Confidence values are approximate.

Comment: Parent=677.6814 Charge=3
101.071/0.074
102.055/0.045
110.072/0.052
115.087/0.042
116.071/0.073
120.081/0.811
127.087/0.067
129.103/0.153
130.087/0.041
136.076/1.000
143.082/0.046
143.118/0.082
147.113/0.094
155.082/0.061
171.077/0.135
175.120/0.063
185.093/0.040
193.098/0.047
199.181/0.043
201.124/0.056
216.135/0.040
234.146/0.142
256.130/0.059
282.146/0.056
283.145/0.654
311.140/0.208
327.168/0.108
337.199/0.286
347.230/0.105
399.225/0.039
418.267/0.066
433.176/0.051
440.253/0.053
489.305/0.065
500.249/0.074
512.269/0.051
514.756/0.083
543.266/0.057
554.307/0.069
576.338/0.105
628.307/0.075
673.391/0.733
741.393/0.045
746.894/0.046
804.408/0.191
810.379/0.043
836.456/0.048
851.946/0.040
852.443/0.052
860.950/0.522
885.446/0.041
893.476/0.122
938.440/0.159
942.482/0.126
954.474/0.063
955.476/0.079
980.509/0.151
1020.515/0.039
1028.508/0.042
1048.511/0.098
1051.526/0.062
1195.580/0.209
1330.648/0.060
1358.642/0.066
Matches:
  FYLDRN[Deamidated]QLSGYPSAALSK, 90%
  FYLDRNQ[Deamidated]LSGYPSAALSK, 5%
Modified residues: deamidation on N6
Theoretical neutral mass: 2030.0109 Da
Precursor mass error: +5.6 ppm
Matched intensity: 82%
Neutral mass: 2030.022 Da
Residues the ladder does not order: R5-N6
Identified fragments (top candidate): imm. Q at 101.071; internal AA-28 at 115.087; imm. F at 120.081; y1-18 at 129.103; y1-17 at 130.087; imm. Y at 136.076; internal AA at 143.082; y1 at 147.113; internal PS at 185.093; y4-17^2 at 201.124; y2-18 at 216.135; y2 at 234.146; internal PSA at 256.130; a2 at 283.145; b2 at 311.140; internal PSAA at 327.168; y7^2 at 337.199; y3 at 347.230; y4 at 418.267; internal PSAAL at 440.253; y5 at 489.305; internal LDRN[Deamidated] at 500.249; y6 at 576.338; y7 at 673.391; y14^2 at 746.894; y15^2 at 804.408; b6 at 810.379; y8 at 836.456; y16-18^2 at 851.946; y16-17^2 at 852.443; y16^2 at 860.950; y9 at 893.476; b7 at 938.440; y17^2 at 942.482; y10 at 980.509; b8 at 1051.526; b10 at 1195.580; a11 at 1330.648; b11 at 1358.642

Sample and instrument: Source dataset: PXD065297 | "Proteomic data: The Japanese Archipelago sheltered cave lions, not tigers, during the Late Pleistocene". Conditions of this sample: organism: Panthera tigris; material: bone; setting: modern museum specimen; extract: ammonium bicarbonate extraction, trypsin digestion. The sample was digested using trypsin. Fragmentation: HCD; instrument: Orbitrap Exploris 480.